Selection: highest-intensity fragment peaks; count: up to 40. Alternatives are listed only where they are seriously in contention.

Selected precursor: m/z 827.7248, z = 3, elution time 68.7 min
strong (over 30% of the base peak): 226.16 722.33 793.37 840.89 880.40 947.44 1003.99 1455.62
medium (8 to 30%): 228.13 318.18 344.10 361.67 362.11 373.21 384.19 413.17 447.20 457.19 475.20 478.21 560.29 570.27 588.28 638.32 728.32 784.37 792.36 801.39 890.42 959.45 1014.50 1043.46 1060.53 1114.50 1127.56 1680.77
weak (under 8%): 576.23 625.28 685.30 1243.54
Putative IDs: {"GGSC[Carbamidomethyl]LLNVPKPDEAYSAPFC[Carbamidomethyl]GNK": "confident, 99%"}
Modifications: carbamidomethylation on C4 and carbamidomethylation on C20; Elemental formula: C107H165N29O35S2; Theoretical neutral mass: 2480.1464 Da; Explained intensity: 94%; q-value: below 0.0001
Peaks accounted for:
226.16  int. PK
228.13  int. LN
318.18  y3
344.10  b4-H2O
361.67  y6^2+
362.11  b4
413.17  int. PDEA
447.20  a5
457.19  b5-H2O
475.20  b5
478.21  y4
560.29  a6
570.27  b6-H2O
576.23  int. PDEAY
588.28  b6
625.28  y5
638.32  int. PKPDEA
685.30  b7-NH3
722.33  y6
728.32  y13^2+
784.37  b8-NH3
792.36  y14^2+
793.37  y7
801.39  b8
840.89  y15^2+
880.40  y8
890.42  y16^2+
947.44  y17^2+
1003.99  y18^2+
1043.46  y9
1060.53  y19^2+
1114.50  y10
1243.54  y11
1455.62  y13
1680.77  y15

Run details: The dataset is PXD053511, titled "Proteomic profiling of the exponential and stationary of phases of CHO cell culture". Sample from Cricetulus griseus. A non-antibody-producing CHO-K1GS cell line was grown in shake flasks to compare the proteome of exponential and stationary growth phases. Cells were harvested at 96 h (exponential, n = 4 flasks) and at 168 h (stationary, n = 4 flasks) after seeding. The sample: strain: CHO-K1GS (non-antibody producing); material: cell pellet; medium: CD FortiCHO with 4 mM L-glutamine; treatment: cycloheximide before harvest; dose: 100 µg/ml for 5 min; time: 96 h (exponential phase). Protease used: trypsin. Tandem mass spectra were obtained on Orbitrap Eclipse by means of HCD fragmentation.